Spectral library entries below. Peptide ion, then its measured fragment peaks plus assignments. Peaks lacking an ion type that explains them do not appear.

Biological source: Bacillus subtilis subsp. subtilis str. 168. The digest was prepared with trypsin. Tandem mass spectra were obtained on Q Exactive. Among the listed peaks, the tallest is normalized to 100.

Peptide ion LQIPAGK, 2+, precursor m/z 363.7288
-----
* 129.102 ... 13 "y1-H2O"
* 130.086 ... 4 "y1-NH3"
* 141.102 ... 5 "internal PA-CO"
* 147.113 ... 5 "y1"
* 169.097 ... 8 "internal PA"
* 183.150 ... 4 "internal IP-CO"
* 186.124 ... 7 "y2-H2O"
* 186.616 ... 3 "y4++"
* 204.135 ... 28 "y2"
* 211.144 ... 6 "internal IP"
* 214.155 ... 6 "a2"
* 225.124 ... 19 "b2-NH3"
* 226.119 ... 8 "internal PAG"
* 242.150 ... 51 "b2"
* 275.171 ... 13 "y3"
* 282.181 ... 3 "internal IPA"
* 339.202 ... 2 "internal QIP"
* 354.214 ... 8 "y4-H2O"
* 355.232 ... 1 "b3"
* 372.225 ... 100 "y4"
* 485.309 ... 43 "y5"
* 596.341 ... 19 "y6-NH3"
* 613.367 ... 6 "y6"
-----
ID confidence: 99%

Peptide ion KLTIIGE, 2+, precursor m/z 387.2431
-----
* 101.108 ... 5 "a1"
* 102.055 ... 15 "Imm-E"
* 130.050 ... 46 "y1-H2O"
* 148.061 ... 75 "y1"
* 187.072 ... 33 "y2-H2O"
* 205.082 ... 100 "y2"
* 214.193 ... 5 "a2"
* 242.187 ... 25 "b2"
* 318.165 ... 9 "y3"
* 326.210 ... 4 "b3-NH3"
* 343.235 ... 4 "b3"
* 428.325 ... 12 "a4"
* 438.300 ... 10 "b4-H2O"
* 456.320 ... 34 "b4"
* 541.407 ... 15 "a5"
* 569.400 ... 12 "b5"
* 626.419 ... 5 "b6"
-----
ID confidence: 98%

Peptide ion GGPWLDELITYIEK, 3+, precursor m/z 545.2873
-----
* 102.056 ... 8 "Imm-E"
* 129.103 ... 11 "y1-H2O"
* 130.086 ... 14 "y1-NH3"
* 136.076 ... 32 "Imm-Y"
* 147.113 ... 25 "y1"
* 159.092 ... 9 "Imm-W"
* 187.145 ... 5 "internal IT-CO"
* 212.105 ... 8 "b3"
* 215.139 ... 11 "internal IT"
* 237.123 ... 33 "internal TY-CO"
* 243.134 ... 6 "internal EL"
* 245.076 ... 5 "internal DE"
* 256.145 ... 21 "internal PW-CO"
* 258.144 ... 29 "y2-H2O"
* 265.119 ... 41 "internal TY"
* 276.156 ... 48 "y2"
* 284.140 ... 25 "internal PW"
* 360.191 ... 13 "internal ITY-H2O"
* 378.203 ... 9 "internal ITY"
* 389.241 ... 29 "y3"
* 397.222 ... 8 "internal PWL"
* 507.249 ... 4 "internal TYIE"
* 552.302 ... 23 "y4"
* 641.296 ... 8 "internal PWLDE"
* 653.353 ... 100 "y5"
* 755.338 ... 10 "b7"
* 766.444 ... 31 "y6"
* 879.513 ... 5 "y7"
-----
ID confidence: 99%